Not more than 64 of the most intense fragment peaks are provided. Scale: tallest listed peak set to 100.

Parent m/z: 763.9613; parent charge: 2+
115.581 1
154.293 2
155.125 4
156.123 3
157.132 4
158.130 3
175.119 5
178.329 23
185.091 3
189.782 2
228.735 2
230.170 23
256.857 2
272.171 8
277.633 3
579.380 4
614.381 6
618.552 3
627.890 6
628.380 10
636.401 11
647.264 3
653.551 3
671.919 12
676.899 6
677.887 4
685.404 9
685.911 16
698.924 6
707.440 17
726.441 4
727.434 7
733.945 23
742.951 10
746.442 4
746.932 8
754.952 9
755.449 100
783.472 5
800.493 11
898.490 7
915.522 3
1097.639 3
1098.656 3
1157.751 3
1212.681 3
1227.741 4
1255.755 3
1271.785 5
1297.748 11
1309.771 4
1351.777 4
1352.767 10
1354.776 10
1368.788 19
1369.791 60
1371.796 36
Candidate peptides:
#1 [+42.0106]-AAANK[+229.1629]GNK[+229.1629]PR (prob. 99%)
Modifications: acetylation on the N-terminus, a TMT 6/10/11-plex tag on K5 and a TMT 6/10/11-plex tag on K8; Formula: C60[13C]8H117N19[15N]2O18; Monoisotopic mass: 1525.9095 Da; Precursor mass error: -0.9 ppm; Bond coverage: 8 of 9; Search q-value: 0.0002; Species: Homo sapiens; Observed mass: 1525.908 Da; Residues the ladder does not order: G6-N7
What each peak is:
| m/z | ion |
|---|---|
| 755.449 | parent-NH3²⁺ |
| 230.170 | cleaved tag |
| 707.440 | y9²⁺ |
| 671.919 | y8²⁺ |
| 636.401 | y7²⁺ |
| 800.493 | y5 |
| 628.380 | b8²⁺ |
| 754.952 | parent-H2O²⁺ |
| 272.171 | y2 |
| 898.490 | b7 |
| 727.434 | b5 |
| 627.890 | y7-NH3²⁺ |
| 698.924 | y9-NH3²⁺ |
| 614.381 | AANK[+229.1629] internal |
| 676.899 | b9²⁺ |
| 783.472 | y5-NH3 |
| 1271.785 | y7 |
| 175.119 | y1 |
| 726.441 | y4-NH3 |
| 579.380 | y6²⁺ |
| 1157.751 | y6 |
| 1255.755 | b8 |
| 185.091 | b2 |

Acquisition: Material from Homo sapiens was analysed. Sample details: material: cultured cells. enzyme=trypsin. Instrument: Orbitrap Fusion Lumos (fragmentation by HCD).